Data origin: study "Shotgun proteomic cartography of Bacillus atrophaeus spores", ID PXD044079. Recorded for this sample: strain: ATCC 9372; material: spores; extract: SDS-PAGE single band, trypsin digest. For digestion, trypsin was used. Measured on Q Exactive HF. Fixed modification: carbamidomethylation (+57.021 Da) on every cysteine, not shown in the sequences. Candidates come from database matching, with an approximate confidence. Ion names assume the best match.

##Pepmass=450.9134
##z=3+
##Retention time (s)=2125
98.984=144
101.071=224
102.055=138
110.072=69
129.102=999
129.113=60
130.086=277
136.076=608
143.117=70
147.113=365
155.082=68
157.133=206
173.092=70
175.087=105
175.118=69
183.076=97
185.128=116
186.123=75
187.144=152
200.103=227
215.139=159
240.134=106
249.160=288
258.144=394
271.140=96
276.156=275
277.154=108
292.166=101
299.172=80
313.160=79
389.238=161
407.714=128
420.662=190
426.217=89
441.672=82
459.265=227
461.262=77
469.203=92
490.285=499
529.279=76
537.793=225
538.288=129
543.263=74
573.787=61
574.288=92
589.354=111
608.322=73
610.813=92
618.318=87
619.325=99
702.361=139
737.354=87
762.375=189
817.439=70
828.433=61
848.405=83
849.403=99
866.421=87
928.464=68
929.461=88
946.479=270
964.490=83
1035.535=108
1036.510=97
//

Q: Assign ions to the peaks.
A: 147.113 [y1], 276.156 [y2], 389.238 [y3], 490.285 [y4], 589.354 [y5], 817.439 [y7], 946.479 [y8], 537.793 [y9++], 619.325 [y10++], 277.154 [b2], 762.375 [b6], 538.288 [b9++], 129.102 [y1-H2O], 130.086 [y1-NH3], 258.144 [y2-H2O], 928.464 [y8-H2O], 929.461 [y8-NH3], 610.813 [y10-NH3++], 529.279 [b9-H2O++], 249.160 [a2], 187.144 [internal-TI-CO], 215.139 [internal-TI], 292.166 [internal-YK], 102.055 [immonium E], 136.076 [immonium Y]

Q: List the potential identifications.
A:
#1 LYKENNVTIEK | 0.99

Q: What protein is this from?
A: Probable manganese-dependent inorganic pyrophosphatase (ppaC, A0ABM5M2X3), residues 126 to 136.

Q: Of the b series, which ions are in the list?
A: b2, b6 and b9.

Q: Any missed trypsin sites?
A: The sequence shows 1: after K3.